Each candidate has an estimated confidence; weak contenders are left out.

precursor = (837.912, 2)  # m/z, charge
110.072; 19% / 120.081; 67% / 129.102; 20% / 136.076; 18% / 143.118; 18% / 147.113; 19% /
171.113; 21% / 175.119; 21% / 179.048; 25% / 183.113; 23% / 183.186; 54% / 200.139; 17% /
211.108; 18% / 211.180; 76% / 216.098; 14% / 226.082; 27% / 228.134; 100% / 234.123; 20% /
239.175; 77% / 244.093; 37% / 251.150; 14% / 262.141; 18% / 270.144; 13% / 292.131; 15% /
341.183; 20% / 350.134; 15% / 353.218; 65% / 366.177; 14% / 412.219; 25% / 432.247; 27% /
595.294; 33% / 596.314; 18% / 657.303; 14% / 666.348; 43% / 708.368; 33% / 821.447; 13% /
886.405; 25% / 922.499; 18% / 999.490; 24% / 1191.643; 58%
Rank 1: INFSDVITQDHLLC[Carbamidomethyl] [fairly high]
PTMs: carbamidomethylation on C14
Matched intensity: 30%
Cleavages seen: 6 of 13
Source protein: Exosome complex component RRP45 (LOC118263331, A0A2H1VBU5)
Location: 291-304
Taxon: Spodoptera frugiperda
Measured neutral mass: 1673.809 Da
Residues the ladder does not order: I1-N2, F3-V6, T8-Q9, D10-L12
Labelled peaks:
110.072; 19% Imm-H / 120.081; 67% Imm-F / 129.102; 20% ? / 136.076; 18% ? / 143.118; 18% ? / 147.113; 19% ? /
171.113; 21% ? / 175.119; 21% ? / 179.048; 25% y1+ / 183.113; 23% ? / 183.186; 54% ? / 200.139; 17% a2+ /
211.108; 18% b2-NH3+ / 211.180; 76% ? / 216.098; 14% ? / 226.082; 27% ? / 228.134; 100% b2+ / 234.123; 20% ? /
239.175; 77% ? / 244.093; 37% ? / 251.150; 14% ? / 262.141; 18% ? / 270.144; 13% ? / 292.131; 15% y2+ /
341.183; 20% ? / 350.134; 15% int FSD / 353.218; 65% ? / 366.177; 14% int DHL / 412.219; 25% ? / 432.247; 27% ? /
595.294; 33% ? / 596.314; 18% ? / 657.303; 14% y5+ / 666.348; 43% ? / 708.368; 33% ? / 821.447; 13% ? /
886.405; 25% y7+ / 922.499; 18% ? / 999.490; 24% y8+ / 1191.643; 58% ?

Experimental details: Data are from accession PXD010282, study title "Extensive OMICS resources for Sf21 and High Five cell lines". The study covers Spodoptera frugiperda and Trichoplusia ni. Sample details: strain: Sf21; material: cells; extract: tryptic peptides, high pH reversed-phase prefractionated; method: MaxQuant Andromeda peak list, HCD FTMS. Digested with trypsin. The peak lists were processed by MaxQuant, which moves fragments of known charge to their 1+ m/z.